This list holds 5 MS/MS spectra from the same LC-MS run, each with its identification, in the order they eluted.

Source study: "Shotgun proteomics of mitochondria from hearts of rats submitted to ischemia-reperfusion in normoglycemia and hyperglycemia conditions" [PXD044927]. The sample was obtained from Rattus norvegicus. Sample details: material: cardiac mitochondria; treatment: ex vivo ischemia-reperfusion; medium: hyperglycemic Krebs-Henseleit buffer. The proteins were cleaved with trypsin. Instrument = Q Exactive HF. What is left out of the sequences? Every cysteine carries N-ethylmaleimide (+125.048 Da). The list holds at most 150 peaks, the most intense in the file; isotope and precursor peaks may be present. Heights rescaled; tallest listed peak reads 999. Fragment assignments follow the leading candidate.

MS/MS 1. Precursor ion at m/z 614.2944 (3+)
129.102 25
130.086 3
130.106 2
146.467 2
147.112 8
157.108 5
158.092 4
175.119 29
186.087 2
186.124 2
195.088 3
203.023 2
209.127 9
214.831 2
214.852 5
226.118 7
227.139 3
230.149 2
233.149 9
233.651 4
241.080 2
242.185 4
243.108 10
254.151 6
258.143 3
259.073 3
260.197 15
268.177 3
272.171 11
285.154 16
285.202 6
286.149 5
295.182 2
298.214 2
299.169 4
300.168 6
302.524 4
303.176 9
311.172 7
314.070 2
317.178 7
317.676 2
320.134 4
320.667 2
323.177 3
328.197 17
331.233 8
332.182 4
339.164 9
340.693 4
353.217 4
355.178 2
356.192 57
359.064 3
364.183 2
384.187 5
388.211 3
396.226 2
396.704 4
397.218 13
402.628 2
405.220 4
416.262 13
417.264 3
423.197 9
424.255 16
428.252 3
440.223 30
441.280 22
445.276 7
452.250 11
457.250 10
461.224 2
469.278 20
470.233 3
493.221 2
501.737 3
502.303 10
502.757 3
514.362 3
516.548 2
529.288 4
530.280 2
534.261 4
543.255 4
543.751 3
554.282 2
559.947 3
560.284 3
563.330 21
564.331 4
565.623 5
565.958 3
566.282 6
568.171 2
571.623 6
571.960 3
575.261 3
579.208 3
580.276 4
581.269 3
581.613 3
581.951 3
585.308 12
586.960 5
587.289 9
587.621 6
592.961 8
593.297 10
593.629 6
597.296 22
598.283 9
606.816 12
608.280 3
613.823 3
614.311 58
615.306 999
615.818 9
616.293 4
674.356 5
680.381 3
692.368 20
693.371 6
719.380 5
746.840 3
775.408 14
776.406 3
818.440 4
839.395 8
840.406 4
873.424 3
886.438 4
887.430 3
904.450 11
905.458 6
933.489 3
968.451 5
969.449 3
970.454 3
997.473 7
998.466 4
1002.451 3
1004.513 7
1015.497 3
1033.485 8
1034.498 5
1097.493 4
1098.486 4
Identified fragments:
mz,ion
157.108,y1-H2O
158.092,y1-NH3
175.119,y1
268.177,b2-NH3
285.202,b2
286.149,y2-NH3
303.176,y2
364.183,b6-NH3++
416.262,y3
417.264,y3 isotope
493.221,b8-NH3++
501.737,b8++
529.288,b4
563.330,y4
564.331,y4 isotope
575.261,b9++
592.961,precursor-CH4SO+++
593.297,precursor-CH4SO+++ isotope
593.629,precursor-CH4SO+++ 2nd isotope
608.280,precursor-H2O+++
674.356,y5-H2O
680.381,b6-CH4SO
692.368,y5
693.371,y5 isotope
775.408,y6-CH4SO
776.406,y6-CH4SO isotope
839.395,y6
873.424,b7
904.450,y7-CH4SO
905.458,y7-CH4SO isotope
968.451,y7
969.449,y7 isotope
970.454,y7 2nd isotope
1002.451,b8
1097.493,y8
1098.486,y8 isotope
Top candidate: RKPM(ox)SQEEM(ox)EFIQR, probability 99%
Calculated monoisotopic mass: 1839.8608 Da | Cleavages seen: 10 of 13 | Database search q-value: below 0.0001 | Order not fixed by the main ion series: R1-K2, P3-M4, S5-Q6

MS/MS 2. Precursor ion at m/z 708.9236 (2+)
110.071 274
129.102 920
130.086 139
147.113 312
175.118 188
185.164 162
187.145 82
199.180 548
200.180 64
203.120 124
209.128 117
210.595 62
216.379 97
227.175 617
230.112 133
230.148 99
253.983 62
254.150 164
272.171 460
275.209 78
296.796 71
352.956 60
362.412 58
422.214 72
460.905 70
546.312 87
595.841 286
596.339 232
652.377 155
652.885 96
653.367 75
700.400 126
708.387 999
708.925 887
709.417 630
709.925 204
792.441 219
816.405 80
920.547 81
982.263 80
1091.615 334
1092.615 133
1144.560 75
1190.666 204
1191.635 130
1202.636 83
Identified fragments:
mz,ion
129.102,y1-H2O
130.086,y1-NH3
147.113,y1
199.180,a2
227.175,b2
230.148,internal TK
275.209,y2
546.312,y10++
595.841,y11++
596.339,y11++ isotope
652.377,y12++
700.400,precursor-NH3++
708.925,precursor++
792.441,y7
920.547,y8
1091.615,y10
1092.615,y10 isotope
1190.666,y11
Top candidate: LLVGNKSDLTTKK, probability 99%
Calculated monoisotopic mass: 1415.8348 Da | Cleavages seen: 7 of 12 | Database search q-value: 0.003 | Order not fixed by the main ion series: G4-N5, S7-T11

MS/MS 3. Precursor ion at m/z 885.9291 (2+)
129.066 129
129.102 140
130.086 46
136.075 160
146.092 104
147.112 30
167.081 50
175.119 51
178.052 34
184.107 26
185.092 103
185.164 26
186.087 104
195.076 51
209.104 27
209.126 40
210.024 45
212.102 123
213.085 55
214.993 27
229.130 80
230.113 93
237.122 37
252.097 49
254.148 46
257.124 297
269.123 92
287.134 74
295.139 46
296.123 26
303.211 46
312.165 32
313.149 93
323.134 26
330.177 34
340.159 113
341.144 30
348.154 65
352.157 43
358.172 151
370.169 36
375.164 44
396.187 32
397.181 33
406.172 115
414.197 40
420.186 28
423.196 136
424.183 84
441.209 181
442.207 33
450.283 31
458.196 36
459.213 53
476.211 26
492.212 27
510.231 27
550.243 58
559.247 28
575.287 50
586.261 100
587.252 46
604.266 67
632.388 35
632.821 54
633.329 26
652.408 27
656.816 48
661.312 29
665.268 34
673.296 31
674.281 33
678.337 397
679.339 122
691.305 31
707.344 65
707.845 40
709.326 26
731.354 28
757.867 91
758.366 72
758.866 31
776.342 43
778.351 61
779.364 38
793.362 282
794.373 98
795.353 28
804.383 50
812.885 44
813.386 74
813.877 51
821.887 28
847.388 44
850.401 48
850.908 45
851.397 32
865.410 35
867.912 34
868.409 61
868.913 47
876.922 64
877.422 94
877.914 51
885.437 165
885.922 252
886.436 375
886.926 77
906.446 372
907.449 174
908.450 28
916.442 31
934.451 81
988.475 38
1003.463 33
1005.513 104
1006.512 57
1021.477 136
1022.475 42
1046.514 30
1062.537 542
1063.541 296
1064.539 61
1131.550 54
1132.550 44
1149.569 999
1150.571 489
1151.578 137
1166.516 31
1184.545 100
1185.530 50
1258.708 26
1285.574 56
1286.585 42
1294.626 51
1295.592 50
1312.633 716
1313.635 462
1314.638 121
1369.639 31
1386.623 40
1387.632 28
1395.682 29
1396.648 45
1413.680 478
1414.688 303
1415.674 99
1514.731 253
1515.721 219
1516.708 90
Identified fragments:
mz,ion
129.066,b2
129.102,y1-H2O
130.086,y1-NH3
136.075,immonium Y
147.112,y1
186.087,internal GQ
212.102,internal QT-H2O
229.130,a3
230.113,internal QT
257.124,b3
269.123,internal GQT-H2O
287.134,internal GQT
303.211,y2
330.177,a4
340.159,b4-H2O
341.144,b4-NH3
358.172,b4
441.209,b5-H2O
450.283,y3
459.213,b5
575.287,y9++
604.266,b6-H2O
656.816,y10++
661.312,y4-NH3
678.337,y4
679.339,y4 isotope
691.305,b7-H2O
707.344,y11++
707.845,y11++ isotope
757.867,y12++
758.366,y12++ isotope
758.866,y12++ 2nd isotope
776.342,y5-NH3
793.362,y5
813.386,y13-NH3++
821.887,y13++
847.388,b9-H2O
850.401,y14++
850.908,y14++ isotope
865.410,b9
876.922,precursor-H2O++
877.422,precursor-NH3++
885.922,precursor++
906.446,y6
907.449,y6 isotope
908.450,y6 2nd isotope
1005.513,y7
1006.512,y7 isotope
1062.537,y8
1063.541,y8 isotope
1064.539,y8 2nd isotope
1131.550,y9-H2O
1132.550,y9-H2O isotope
1149.569,y9
1150.571,y9 isotope
1151.578,y9 2nd isotope
1294.626,y10-H2O
1295.592,y10-NH3
1312.633,y10
1313.635,y10 isotope
1314.638,y10 2nd isotope
1395.682,y11-H2O
1396.648,y11-NH3
1413.680,y11
1414.688,y11 isotope
1514.731,y12
Top candidate: AGQTTYSGVIDCFRK, probability 99%
Calculated monoisotopic mass: 1769.8407 Da | Cleavages seen: 14 of 14 | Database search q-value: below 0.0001 | Order not fixed by the main ion series: none

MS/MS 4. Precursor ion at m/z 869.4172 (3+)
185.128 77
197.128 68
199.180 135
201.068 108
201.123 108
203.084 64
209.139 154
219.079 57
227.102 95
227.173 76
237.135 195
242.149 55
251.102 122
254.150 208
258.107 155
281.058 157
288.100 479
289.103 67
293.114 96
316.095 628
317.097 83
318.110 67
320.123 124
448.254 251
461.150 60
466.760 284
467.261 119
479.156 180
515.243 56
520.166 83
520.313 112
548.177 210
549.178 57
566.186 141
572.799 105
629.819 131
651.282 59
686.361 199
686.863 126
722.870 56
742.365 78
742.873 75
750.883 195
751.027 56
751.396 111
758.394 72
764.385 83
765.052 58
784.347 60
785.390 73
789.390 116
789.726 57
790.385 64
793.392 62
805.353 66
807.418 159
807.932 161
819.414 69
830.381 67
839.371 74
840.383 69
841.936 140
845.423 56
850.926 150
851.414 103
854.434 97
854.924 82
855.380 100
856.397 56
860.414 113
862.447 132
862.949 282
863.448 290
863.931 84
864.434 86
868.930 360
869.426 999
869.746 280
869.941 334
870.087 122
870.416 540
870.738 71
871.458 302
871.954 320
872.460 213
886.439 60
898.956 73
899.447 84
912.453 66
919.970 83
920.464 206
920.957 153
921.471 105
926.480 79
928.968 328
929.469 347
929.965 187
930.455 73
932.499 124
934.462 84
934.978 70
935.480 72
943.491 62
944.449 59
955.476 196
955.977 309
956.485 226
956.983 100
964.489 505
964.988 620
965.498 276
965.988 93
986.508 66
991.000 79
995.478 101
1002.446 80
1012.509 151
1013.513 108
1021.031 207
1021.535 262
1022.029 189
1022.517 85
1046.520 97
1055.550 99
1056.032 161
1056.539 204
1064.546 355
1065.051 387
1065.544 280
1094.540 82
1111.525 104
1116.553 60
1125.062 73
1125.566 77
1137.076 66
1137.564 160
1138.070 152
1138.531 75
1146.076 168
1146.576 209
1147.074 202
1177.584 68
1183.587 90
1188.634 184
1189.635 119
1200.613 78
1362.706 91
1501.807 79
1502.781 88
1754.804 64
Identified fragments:
mz,ion
185.128,internal LA
201.123,internal SL
242.149,internal QL
251.102,internal YS
288.100,a2
289.103,a2 isotope
316.095,b2
317.097,b2 isotope
461.150,b3-H2O
466.760,y7++
467.261,y7++ isotope
479.156,b3
548.177,b4-H2O
549.178,b4-H2O isotope
566.186,b4
572.799,y9++
629.819,y10++
686.361,y11++
686.863,y11++ isotope
742.365,y12-NH3++
742.873,y12-NH3++ isotope
750.883,y12++
764.385,y19+++
807.418,y13++
862.447,y14-H2O++
862.949,y14-NH3++
863.448,y14-NH3++ isotope
871.458,y14++
871.954,y14++ isotope
872.460,y14++ 2nd isotope
919.970,y15-H2O++
920.464,y15-NH3++
920.957,y15-NH3++ isotope
928.968,y15++
929.469,y15++ isotope
929.965,y15++ 2nd isotope
932.499,y7
955.476,y16-H2O++
955.977,y16-NH3++
956.485,y16-NH3++ isotope
956.983,y16-NH3++ 2nd isotope
964.489,y16++
964.988,y16++ isotope
965.498,y16++ 2nd isotope
1012.509,y17-NH3++
1021.031,y17++
1021.535,y17++ isotope
1022.029,y17++ 2nd isotope
1055.550,y18-H2O++
1056.032,y18-NH3++
1056.539,y18-NH3++ isotope
1064.546,y18++
1065.051,y18++ isotope
1065.544,y18++ 2nd isotope
1137.076,y19-H2O++
1137.564,y19-NH3++
1138.070,y19-NH3++ isotope
1138.531,b19++
1146.076,y19++
1146.576,y19++ isotope
1147.074,y19++ 2nd isotope
Top candidate: SCYSLADQLELNPDFSRPNRR, probability 99%
Calculated monoisotopic mass: 2605.2343 Da | Cleavages seen: 13 of 20 | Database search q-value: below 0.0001 | Order not fixed by the main ion series: S1-C2, P13-D14, F15-N19

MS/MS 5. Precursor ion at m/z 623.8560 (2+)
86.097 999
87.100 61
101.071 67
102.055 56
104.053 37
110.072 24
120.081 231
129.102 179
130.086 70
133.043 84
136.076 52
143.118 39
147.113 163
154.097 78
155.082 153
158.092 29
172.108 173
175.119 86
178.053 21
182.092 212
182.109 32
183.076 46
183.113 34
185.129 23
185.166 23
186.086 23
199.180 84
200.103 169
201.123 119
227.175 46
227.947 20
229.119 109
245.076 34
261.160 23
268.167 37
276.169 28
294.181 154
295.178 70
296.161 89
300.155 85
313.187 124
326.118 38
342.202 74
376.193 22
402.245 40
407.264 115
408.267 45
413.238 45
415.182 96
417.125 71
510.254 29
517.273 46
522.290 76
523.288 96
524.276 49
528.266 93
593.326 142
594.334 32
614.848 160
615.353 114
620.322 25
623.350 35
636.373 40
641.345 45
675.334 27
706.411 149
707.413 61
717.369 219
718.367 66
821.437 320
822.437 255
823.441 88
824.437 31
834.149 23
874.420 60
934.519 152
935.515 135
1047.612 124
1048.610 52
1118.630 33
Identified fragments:
mz,ion
86.097,immonium L/I
87.100,immonium L/I isotope
101.071,a1
120.081,immonium F
129.102,y1-H2O
130.086,y1-NH3
147.113,y1
172.108,a2
182.092,b2-H2O
183.076,b2-NH3
185.129,internal AL
199.180,internal LL-CO
200.103,b2
201.123,internal LD-CO
227.175,internal LL
229.119,internal LD
261.160,internal LF
276.169,y2-H2O
294.181,y2
295.178,b3-H2O
296.161,b3-NH3
300.155,internal DIA
313.187,b3
342.202,internal LLD
407.264,y3
408.267,y3 isotope
413.238,internal ALLD
415.182,internal DIAD
522.290,y4
523.288,b5-H2O
524.276,b5-NH3
593.326,y5
594.334,y5 isotope
614.848,precursor-H2O++
615.353,precursor-H2O++ isotope
636.373,b6-H2O
706.411,y6
707.413,y6 isotope
821.437,y7
822.437,y7 isotope
823.441,y7 2nd isotope
824.437,y7 3rd isotope
934.519,y8
935.515,y8 isotope
1047.612,y9
1048.610,y9 isotope
1118.630,y10
Top candidate: QALLDIADLFK, probability 99%
Calculated monoisotopic mass: 1245.6969 Da | Cleavages seen: 10 of 10 | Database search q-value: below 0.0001 | Order not fixed by the main ion series: none